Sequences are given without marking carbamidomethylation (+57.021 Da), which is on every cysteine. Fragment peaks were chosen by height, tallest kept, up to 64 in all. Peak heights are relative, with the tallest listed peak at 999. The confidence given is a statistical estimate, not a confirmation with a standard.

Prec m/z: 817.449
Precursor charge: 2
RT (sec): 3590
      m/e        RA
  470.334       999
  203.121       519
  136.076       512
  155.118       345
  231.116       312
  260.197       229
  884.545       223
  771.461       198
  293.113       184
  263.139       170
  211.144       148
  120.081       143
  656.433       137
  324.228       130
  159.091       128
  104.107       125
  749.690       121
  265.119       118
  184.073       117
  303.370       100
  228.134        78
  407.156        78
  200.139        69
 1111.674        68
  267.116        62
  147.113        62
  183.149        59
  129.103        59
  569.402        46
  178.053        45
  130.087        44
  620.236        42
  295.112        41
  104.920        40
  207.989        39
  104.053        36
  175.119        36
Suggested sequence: VMYENLIDSVPLLK - 99%
PTMs: none; Calculated mass: 1632.8797 Da; Bonds covered: 9 of 13; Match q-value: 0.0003; Measured neutral mass: 1632.883 Da; Order not fixed by the main ion series: V1-M2, Y3-E4, N5-L6, P11-L12
Fragment annotation: 147.11 -> y1, 260.20 -> y2, 470.33 -> y4, 569.40 -> y5, 656.43 -> y6, 771.46 -> y7, 884.55 -> y8, 1111.67 -> y10, 231.12 -> b2, 129.10 -> y1-18, 130.09 -> y1-17, 620.24 -> b5-17, 203.12 -> a2, 183.15 -> int(PL-28), 200.14 -> int(NL-28), 211.14 -> int(PL), 228.13 -> int(NL), 265.12 -> int(YE-28), 267.12 -> int(MY-28), 293.11 -> int(YE), 295.11 -> int(MY), 324.23 -> int(PLL), 407.16 -> int(YEN), 104.05 -> Imm-M, 136.08 -> Imm-Y

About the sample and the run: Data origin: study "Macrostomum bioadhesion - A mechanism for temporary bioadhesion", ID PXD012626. Taxon: Macrostomum lignano. Recorded for this sample: strain: DV1; material: tail tissue; extract: deglycosylated. Digested with trypsin. Instrument: Q Exactive; fragmentation: HCD.